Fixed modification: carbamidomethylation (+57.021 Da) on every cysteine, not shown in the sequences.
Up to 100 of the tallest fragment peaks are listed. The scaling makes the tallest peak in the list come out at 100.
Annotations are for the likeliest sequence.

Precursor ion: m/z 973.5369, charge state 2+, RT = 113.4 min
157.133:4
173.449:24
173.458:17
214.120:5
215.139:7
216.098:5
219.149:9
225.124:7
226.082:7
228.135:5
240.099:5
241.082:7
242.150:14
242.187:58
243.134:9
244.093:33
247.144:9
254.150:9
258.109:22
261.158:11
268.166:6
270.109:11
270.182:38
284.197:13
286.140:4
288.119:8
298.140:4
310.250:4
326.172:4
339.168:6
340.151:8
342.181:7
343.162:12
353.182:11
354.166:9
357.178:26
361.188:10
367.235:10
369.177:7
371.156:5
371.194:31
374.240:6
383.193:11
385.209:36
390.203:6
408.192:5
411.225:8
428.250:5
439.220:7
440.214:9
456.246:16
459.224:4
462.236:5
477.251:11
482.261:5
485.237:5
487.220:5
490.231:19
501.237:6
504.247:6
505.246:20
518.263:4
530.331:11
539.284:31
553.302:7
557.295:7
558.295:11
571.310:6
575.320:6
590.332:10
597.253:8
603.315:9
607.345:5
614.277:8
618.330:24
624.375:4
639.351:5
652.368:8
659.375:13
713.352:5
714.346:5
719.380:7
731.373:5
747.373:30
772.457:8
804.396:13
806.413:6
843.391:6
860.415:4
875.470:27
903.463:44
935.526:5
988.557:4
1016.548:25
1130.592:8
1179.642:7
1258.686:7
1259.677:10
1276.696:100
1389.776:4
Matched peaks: {"y2 +NK": 261.158, "y3 +I": 374.240, "y5 +GV": 530.331, "y6 +E": 659.375, "y7 +I": 772.457, "y8 +Y": 935.526, "y10 +PF": 1179.642, "y11 +P": 1276.696, "y12 +I": 1389.776, "b2 +K(+42.01)V": 270.182, "b3 +D": 385.209, "b4 +A": 456.246, "b5 +T": 557.295, "y11-18": 1258.686, "y11-17": 1259.677, "b4-17": 439.220, "b5-18": 539.284, "b6-18": 652.368, "a2": 242.187, "a4": 428.250, "internal DAT-18": 270.109, "internal VDA": 286.140, "internal DAT": 288.119, "internal PPF": 342.181, "internal PFY": 408.192, "internal PPFY": 505.246, "internal PPFYI": 618.330, "internal PPFYIE": 747.373}
Proposed sequence: K(+42.01)VDATIPPFYIEGVINK - 85%
Modified residues: acetylation on K1
Explained intensity: 41%
Source protein: Pyruvate kinase (pyk, D5RFQ4)
Protein positions: 337-353
Species: Fusobacterium nucleatum
Observed mass: 1945.059 Da
Residues whose order the peaks leave open: K1-V2, P8-F9, G13-V14, N16-K17

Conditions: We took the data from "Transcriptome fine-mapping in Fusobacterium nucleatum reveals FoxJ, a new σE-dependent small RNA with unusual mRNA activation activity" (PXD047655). Derived from Fusobacterium nucleatum subsp. nucleatum ATCC 23726. Recorded for this sample: strain: ATCC 23726; material: cells; genome: NZ_CP028109.1. Digested with trypsin. Recorded with HCD fragmentation (instrument: Orbitrap Fusion).